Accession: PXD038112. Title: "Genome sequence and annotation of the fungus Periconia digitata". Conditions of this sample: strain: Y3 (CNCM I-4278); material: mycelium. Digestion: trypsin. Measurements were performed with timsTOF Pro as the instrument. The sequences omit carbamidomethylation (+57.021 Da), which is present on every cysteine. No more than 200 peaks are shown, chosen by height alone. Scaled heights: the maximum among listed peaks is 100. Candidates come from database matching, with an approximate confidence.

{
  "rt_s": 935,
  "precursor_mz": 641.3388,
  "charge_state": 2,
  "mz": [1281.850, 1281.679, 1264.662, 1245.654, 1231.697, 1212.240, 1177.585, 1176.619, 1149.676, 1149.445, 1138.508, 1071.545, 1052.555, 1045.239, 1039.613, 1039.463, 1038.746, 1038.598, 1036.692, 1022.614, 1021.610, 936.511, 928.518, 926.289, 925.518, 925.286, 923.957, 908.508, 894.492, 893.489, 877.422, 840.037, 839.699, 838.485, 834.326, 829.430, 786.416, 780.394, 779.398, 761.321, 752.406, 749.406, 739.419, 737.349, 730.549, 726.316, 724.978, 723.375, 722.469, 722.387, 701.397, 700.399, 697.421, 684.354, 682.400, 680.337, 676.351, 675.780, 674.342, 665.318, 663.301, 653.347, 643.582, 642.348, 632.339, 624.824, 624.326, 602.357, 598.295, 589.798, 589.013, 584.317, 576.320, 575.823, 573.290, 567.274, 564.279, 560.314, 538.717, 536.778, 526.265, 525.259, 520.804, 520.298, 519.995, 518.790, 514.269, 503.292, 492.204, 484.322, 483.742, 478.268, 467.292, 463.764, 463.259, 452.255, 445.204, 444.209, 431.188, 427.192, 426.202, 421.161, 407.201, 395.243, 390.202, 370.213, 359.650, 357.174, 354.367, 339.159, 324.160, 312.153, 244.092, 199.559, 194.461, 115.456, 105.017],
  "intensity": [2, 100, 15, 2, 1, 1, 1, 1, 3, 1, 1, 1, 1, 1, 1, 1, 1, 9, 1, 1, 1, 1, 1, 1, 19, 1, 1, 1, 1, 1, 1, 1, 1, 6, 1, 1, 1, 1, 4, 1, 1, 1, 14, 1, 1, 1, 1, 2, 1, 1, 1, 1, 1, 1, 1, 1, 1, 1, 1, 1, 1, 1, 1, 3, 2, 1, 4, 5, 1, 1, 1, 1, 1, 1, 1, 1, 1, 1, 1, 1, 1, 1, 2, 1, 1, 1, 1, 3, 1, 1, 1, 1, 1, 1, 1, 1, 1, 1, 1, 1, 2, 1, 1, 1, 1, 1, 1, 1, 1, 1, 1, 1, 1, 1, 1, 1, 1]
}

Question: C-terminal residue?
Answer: Arginine [R].

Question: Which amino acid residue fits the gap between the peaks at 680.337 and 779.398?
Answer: With a residue mass of 99.068, valine (V) matches the gap of 99.061.

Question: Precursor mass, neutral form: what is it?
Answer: By the relation M = (m/z − 1.00728) × 2, M is 1280.663 Da.

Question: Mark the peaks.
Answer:
| m/z | ion |
|---|---|
| 390.202 | y3 +QSR |
| 503.292 | y4 +I |
| 602.357 | y5 +V |
| 739.419 | y6 +H |
| 370.213 | y6^2 |
| 838.485 | y7 +V |
| 925.518 | y8 +S |
| 463.259 | y8^2 |
| 1038.598 | y9 +I |
| 584.317 | y10^2 +E |
| 244.092 | b2 +NE |
| 357.174 | b3 +I |
| 444.209 | b4 +S |
| 680.337 | b6 +VH |
| 779.398 | b7 +V |
| 722.387 | y6-17 |
| 908.508 | y8-17 |
| 339.159 | b3-18 |
| 426.202 | b4-18 |
| 525.259 | b5-18 |
| 663.301 | b6-17 |
| 632.339 | p-18^2 |
| 1281.679 | p |
| 526.265 | b5-18 isotope |

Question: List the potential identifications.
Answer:
* NEISVHVIQSR (0.99)

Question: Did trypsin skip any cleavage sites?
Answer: No missed cleavages.